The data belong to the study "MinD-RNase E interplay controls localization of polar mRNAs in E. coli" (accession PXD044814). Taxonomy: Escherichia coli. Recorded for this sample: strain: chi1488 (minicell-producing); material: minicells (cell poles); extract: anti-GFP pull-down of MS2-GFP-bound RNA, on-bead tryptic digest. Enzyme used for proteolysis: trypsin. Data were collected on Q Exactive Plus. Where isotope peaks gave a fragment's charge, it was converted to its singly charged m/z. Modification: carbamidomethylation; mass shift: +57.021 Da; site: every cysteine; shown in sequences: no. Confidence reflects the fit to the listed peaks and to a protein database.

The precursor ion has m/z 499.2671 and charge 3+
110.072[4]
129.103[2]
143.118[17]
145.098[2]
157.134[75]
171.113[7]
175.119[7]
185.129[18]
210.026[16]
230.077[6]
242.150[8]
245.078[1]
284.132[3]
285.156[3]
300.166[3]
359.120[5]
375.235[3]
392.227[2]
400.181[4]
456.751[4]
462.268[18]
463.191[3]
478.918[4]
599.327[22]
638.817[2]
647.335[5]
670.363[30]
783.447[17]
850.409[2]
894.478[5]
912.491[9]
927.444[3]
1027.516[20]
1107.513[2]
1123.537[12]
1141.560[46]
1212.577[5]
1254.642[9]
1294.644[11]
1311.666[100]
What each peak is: 175.119 (y1) | 375.235 (y3) | 462.268 (y4) | 599.327 (y5) | 300.166 (y5++) | 670.363 (y6) | 783.447 (y7) | 392.227 (y7++) | 912.491 (y8) | 456.751 (y8++) | 1027.516 (y9) | 1141.560 (y10) | 1254.642 (y11) | 1311.666 (y12) | 185.129 (b2) | 242.150 (b3) | 894.478 (y8-H2O) | 1294.644 (y12-NH3) | 647.335 (y12-H2O++) | 157.134 (a2) | 143.118 (int LG-CO) | 171.113 (int LG) | 230.077 (int ND) | 245.078 (int DE) | 285.156 (int GLN) | 359.120 (int NDE) | 400.181 (int GLND) | 110.072 (imm. H)
Top hit: ALGLNDELAHSSIR (confident)
Mods: none; Error: +0.3 ppm; Intensity explained: 89%; Protein match: Cysteine desulfurase IscS (iscS, P0A6B9); Residues: 341-354; Species: Escherichia coli; Observed mass: 1494.779 Da; Stretches of unproven order: A1-L2, S12-I13